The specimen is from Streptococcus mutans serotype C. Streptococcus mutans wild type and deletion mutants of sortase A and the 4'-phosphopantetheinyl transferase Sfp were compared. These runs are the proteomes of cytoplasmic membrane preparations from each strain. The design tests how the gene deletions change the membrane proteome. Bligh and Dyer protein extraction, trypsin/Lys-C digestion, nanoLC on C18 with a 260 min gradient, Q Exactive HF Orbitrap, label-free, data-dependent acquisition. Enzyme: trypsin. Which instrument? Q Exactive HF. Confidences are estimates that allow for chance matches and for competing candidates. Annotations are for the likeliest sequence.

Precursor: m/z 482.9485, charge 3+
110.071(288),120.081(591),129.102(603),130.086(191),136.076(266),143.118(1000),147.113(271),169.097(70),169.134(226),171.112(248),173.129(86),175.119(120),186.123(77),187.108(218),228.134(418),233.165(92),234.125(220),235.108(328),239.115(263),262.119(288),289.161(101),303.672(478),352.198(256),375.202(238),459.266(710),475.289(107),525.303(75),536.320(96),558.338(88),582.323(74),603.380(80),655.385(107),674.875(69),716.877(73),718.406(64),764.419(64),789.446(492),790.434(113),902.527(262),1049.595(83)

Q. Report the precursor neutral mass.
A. The neutral mass is 1445.824 Da, from (m/z − 1.00728) × 3.

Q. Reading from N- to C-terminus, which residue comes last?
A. Lysine (K)

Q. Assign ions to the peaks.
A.
147.113  y1 +K
475.289  y4 +TNL
603.380  y5 +K
718.406  y6 +D
789.446  y7 +A
902.527  y8 +L
1049.595  y9 +F
525.303  y9^2
582.323  y10^2 +N
171.112  b2 +AV
129.102  y1-H2O
130.086  y1-NH3
143.118  a2
375.202  internal INF
120.081  Imm-F

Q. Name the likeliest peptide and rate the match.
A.
#1 AVINFLADKTNLK	confident, 99%
Probable second peptide in the scan: THLLAIKGPLETPVGGGIR, charge 4, m/z 483.04; its peaks: y1 175.119, b2 239.115, b3 352.198, y5 459.266, b5 536.320, y6 558.338, y7 655.385